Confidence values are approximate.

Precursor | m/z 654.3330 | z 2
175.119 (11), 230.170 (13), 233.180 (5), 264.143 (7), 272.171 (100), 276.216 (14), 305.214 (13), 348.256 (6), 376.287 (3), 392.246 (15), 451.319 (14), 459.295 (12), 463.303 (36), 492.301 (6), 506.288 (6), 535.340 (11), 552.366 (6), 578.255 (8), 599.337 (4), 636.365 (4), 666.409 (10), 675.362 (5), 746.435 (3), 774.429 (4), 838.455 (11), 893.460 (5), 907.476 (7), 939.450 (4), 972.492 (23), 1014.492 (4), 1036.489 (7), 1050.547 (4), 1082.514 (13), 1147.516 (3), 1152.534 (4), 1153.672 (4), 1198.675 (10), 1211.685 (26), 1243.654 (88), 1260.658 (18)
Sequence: [+304.2071]-SPGEVM[+15.9949]DPR (prob. 99%)
Monoisotopic mass: 1306.6512 Da
Precursor error: +0.2 ppm
Bonds covered: 5 of 8
Protein's organism: Mus musculus
Neutral mass: 1306.651 Da
Fragment ions: {"272.17": "y2", "972.49": "b7-CH4SO", "392.25": "b1", "305.21": "tag ion", "175.12": "y1", "1036.49": "b7", "675.36": "b4", "774.43": "b5", "746.44": "a5"}

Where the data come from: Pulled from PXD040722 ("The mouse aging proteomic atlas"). The sample material stems from Mus musculus. The sample: strain: C57BL/6J; genotype: wild type; mixed in run: ages 6, 15, 24 and 30 months. Protein cleavage by trypsin. Instrument used: Orbitrap Fusion Lumos.